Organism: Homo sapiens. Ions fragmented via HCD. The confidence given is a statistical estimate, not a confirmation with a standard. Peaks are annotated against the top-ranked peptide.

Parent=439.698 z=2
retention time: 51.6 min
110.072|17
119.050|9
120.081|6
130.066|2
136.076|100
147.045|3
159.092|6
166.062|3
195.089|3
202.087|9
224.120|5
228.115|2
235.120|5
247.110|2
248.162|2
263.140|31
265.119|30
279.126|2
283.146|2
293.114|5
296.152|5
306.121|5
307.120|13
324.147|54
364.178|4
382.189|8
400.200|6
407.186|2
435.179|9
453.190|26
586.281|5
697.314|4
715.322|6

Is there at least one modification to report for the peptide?
No reportable modification.

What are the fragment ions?
110.072 -> imm H, 120.081 -> imm F, 136.076 -> imm Y, 159.092 -> imm W, 235.120 -> int. HP, 263.140 -> y2, 265.119 -> a2, 293.114 -> b2, 296.152 -> int. WH-CO, 324.147 -> int. WH, 382.189 -> y3-H2O, 400.200 -> y3, 435.179 -> int. EWH-H2O, 453.190 -> int. EWH, 586.281 -> y4, 697.314 -> y5-H2O, 715.322 -> y5

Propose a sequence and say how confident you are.
- YEWHPF, very likely, 95%

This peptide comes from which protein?
NADPH oxidase 5 (NOX5, Q96PH1), residues 487 to 492.